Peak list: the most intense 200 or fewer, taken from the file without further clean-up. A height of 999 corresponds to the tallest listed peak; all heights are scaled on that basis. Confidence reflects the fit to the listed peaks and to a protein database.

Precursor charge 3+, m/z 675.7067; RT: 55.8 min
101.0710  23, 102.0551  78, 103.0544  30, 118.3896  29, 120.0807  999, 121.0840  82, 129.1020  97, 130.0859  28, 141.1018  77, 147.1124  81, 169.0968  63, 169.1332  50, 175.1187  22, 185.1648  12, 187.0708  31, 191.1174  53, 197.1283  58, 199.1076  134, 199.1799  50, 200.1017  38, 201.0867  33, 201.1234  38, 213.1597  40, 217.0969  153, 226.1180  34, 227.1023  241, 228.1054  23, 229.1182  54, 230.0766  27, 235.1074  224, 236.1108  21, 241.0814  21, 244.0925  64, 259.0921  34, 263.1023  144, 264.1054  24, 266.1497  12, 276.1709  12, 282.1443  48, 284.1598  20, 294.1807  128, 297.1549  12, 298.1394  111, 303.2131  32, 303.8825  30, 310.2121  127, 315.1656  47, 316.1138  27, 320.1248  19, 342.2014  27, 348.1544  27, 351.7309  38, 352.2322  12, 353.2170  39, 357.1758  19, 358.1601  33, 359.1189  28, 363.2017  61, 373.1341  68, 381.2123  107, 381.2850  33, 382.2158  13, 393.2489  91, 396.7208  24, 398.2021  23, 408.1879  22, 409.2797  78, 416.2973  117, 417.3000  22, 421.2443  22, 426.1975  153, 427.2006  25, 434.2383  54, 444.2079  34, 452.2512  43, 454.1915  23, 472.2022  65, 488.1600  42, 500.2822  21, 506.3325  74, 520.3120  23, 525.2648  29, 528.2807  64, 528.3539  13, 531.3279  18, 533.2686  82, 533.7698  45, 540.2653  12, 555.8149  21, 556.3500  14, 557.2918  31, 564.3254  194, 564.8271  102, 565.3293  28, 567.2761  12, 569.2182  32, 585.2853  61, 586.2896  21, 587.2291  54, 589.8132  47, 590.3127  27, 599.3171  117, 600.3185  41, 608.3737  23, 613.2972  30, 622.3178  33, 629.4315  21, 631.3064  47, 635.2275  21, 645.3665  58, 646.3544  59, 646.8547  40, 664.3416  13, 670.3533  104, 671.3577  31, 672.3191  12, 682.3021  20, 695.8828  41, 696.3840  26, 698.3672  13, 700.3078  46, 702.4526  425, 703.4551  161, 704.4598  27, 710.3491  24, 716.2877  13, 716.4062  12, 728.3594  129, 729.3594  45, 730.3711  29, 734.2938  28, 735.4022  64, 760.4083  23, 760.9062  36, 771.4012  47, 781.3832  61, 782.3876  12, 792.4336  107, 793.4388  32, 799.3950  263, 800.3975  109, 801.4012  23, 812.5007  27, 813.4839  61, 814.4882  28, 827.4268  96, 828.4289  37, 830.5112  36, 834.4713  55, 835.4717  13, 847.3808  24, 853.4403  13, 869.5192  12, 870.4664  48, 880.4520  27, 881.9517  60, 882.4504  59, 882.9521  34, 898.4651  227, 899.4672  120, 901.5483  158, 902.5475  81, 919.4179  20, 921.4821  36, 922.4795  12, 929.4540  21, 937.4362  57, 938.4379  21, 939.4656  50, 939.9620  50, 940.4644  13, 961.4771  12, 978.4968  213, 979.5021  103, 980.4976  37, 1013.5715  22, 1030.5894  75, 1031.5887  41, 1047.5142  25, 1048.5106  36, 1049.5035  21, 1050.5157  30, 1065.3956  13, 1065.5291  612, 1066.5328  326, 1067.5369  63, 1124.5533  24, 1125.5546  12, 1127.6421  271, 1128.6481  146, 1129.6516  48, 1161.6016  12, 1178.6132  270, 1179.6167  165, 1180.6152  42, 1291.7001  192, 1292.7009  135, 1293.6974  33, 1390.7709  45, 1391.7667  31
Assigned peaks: y(1) (147.1124) | y(2) (294.1807) | y(3) (393.2489) | y(3)^2+ (197.1283) | y(4) (506.3325) | y(6) (702.4526) | y(6)^2+ (351.7309) | y(7) (830.5112) | y(8) (901.5483) | y(9) (1030.5894) | y(10) (1127.6421) | y(10)^2+ (564.3254) | b(2) (169.0968) | b(3) (266.1497) | b(5) (452.2512) | b(6) (599.3171) | b(7) (670.3533) | b(8) (799.3950) | b(9) (898.4651) | b(11) (1124.5533) | y(1)-H2O (129.1020) | y(1)-NH3 (130.0859) | y(2)-H2O (276.1709) | y(7)-NH3 (813.4839) | y(9)-NH3 (1013.5715) | y(10)-NH3^2+ (555.8149) | b(5)-H2O (434.2383) | b(8)-H2O (781.3832) | b(9)-H2O (880.4520) | a(2) (141.1018) | a(8) (771.4012) | a(9) (870.4664) | internal-PPS (282.1443) | internal-PSV (284.1598) | internal-AQP (297.1549) | internal-PQ(deam)A (298.1394) | internal-PVL (310.2121) | internal-FAE (348.1544) | internal-PPSV (381.2123) | internal-PVLV (409.2797) | internal-PQ(deam)AQ (426.1975) | internal-PPSVF (528.2807) | internal-PVLVF (556.3500) | internal-PQ(deam)AQPV (622.3178) | internal-PSVFAE (631.3064) | imm(Q) (101.0710) | imm(E) (102.0551) | imm(F) (120.0807) | imm(F) 13C (121.0840) | y(6)^2+ 13C (352.2322) | internal-PPSV 13C (382.2158) | internal-PQ(deam)AQ 13C (427.2006) | y(10)^2+ 13C (564.8271) | y(10)^2+ 13C2 (565.3293) | b(6) 13C (600.3185) | b(7) 13C (671.3577) | y(6) 13C (703.4551) | y(6) 13C2 (704.4598) | b(8)-H2O 13C (782.3876) | b(8) 13C (800.3975) | b(8) 13C2 (801.4012) | y(7)-NH3 13C (814.4882) | b(9) 13C (899.4672) | y(8) 13C (902.5475) | y(9) 13C (1031.5887) | b(11) 13C (1125.5546) | y(10) 13C (1128.6481) | y(10) 13C2 (1129.6516)
Ranking:
1) APPSVFAEVPQ(deam)AQPVLVFK | 99%
Protein's organism: Homo sapiens | Precursor neutral mass: 2024.098 Da

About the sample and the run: Derived from Homo sapiens. Tissue homogenized, TCA precipitated, reduced/alkylated, Lys-C/trypsin in-solution digest, C18 SepPak desalting, high-pH reversed-phase prefractionation into 12 fractions; nano-LC C18 1 h gradient, Q Exactive HF, positive ESI, data-dependent Top12 HCD. The sample: material: right atrium biopsy; clinical group: mitral valve regurgitation; fraction: 4. Digestion: trypsin. The technique used to fragment the peptides was HCD.